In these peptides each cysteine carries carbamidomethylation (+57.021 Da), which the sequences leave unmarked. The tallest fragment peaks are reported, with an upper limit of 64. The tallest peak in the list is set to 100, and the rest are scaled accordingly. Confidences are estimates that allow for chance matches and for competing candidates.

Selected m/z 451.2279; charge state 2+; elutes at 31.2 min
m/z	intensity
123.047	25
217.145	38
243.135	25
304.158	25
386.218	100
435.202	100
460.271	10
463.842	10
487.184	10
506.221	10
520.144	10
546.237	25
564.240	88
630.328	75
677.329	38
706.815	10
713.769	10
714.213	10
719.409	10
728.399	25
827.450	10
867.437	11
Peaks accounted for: y2 +ER at 304.158 | y3 +M at 435.202 | y4 +E at 564.240 | y5 +L at 677.329 | y4-18 at 546.237 | int LE at 243.135
Assignment: [Gln->pyro-Glu]-QLLEMER
Estimated probability: 95%
Other possibilities: -
Modified residues: cyclisation to pyroglutamate on the N-terminus
Chemical formula: C38H64N10O13S
Monoisotopic mass: 900.4375 Da
Error: +4.1 ppm
Explained intensity: 44%

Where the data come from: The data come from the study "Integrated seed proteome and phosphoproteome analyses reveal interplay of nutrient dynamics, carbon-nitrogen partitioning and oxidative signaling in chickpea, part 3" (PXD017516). Organism: Cicer arietinum. Sample conditions: material: seed; extract: TiO2 phosphopeptide enrichment. The protein sample was treated with trypsin for digestion. Measurements were performed with TripleTOF 6600 as the instrument.